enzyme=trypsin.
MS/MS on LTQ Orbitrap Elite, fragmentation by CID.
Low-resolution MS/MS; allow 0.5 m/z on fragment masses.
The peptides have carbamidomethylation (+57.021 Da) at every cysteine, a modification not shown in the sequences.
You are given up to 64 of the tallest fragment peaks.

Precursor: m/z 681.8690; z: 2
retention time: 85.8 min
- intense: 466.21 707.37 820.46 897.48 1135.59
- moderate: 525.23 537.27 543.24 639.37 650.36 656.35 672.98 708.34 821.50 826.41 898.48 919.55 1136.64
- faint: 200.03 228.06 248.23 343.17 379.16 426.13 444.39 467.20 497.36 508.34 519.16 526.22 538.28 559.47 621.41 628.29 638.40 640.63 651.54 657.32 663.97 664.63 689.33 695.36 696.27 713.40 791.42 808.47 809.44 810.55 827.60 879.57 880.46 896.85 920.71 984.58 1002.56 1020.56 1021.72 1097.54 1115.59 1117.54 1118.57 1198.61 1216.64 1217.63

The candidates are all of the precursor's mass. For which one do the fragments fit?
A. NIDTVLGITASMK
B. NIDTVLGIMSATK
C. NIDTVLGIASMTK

Option: C; peptide: NIDTVLGIASMTK. Match counts for b and y ions: 15 for A, 17 for B and 21 for C.

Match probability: 99%
Peak labels:
- y2, 248.23
- y3, 379.16
- y4, 466.21
- y5, 537.27
- y6, 650.36
- y7, 707.37
- y8, 820.46
- y9, 919.55
- y10, 1020.56
- y11, 1135.59
- b2, 228.06
- b3, 343.17
- b5, 543.24
- b6, 656.35
- b7, 713.40
- b8, 826.41
- b9, 897.48
- b10, 984.58
- b11, 1115.59
- b12, 1216.64
- y5-H2O, 519.16
- y7-H2O, 689.33
- y10-H2O, 1002.56
- y11-H2O, 1117.54
- b4-H2O, 426.13
- b5-H2O, 525.23
- b6-H2O, 638.40
- b6-NH3, 639.37
- b7-H2O, 695.36
- b7-NH3, 696.27
- b8-H2O, 808.47
- b8-NH3, 809.44
- b9-H2O, 879.57
- b9-NH3, 880.46
- b11-H2O, 1097.54
- b12-H2O, 1198.61
- a2, 200.03
- precursor-H2O++, 672.98
- y4 iso1, 467.20
- y5 iso1, 538.28
- y6 iso1, 651.54
- b6 iso1, 657.32
- y7 iso1, 708.34
- b8-NH3 iso1, 810.55
- y8 iso1, 821.50
- b8 iso1, 827.60
- b9 iso1, 898.48
- y9 iso1, 920.71
- y10 iso1, 1021.72
- y11 iso1, 1136.64
- b12 iso1, 1217.63